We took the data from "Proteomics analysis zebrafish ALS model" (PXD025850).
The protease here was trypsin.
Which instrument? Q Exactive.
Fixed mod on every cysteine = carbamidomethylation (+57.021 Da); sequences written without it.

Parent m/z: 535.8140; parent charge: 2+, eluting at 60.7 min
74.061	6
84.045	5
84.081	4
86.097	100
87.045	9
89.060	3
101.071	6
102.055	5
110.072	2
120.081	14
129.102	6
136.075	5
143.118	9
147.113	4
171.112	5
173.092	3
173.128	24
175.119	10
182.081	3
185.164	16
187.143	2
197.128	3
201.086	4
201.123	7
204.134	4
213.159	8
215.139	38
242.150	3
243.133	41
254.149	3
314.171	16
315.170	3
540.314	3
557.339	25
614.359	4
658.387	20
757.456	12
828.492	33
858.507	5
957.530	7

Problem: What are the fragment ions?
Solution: y1 +R = 175.119; y5 = 557.339; y6 +T = 658.387; y7 +V = 757.456; y8 +A = 828.492; y9 +E = 957.530; b2 +IE = 243.133; b3 +A = 314.171; y5-NH3 = 540.314; a2 = 215.139; int AV-CO = 143.118; int AV = 171.112; int EA-CO = 173.092; int VT-CO = 173.128; int EA = 201.086; int VT = 201.123; imm. T = 74.061; imm. E-H2O = 84.045; imm. L/I = 86.097; imm. E = 102.055

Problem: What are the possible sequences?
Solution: IEAVTPSVVR (confidence 99%)

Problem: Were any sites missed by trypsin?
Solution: No.

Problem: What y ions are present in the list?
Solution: y1, y5, y6, y7, y8 and y9.

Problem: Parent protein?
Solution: Mitochondrial-processing peptidase subunit beta (uqcrc1, Q6PBH6), residues 427 to 436.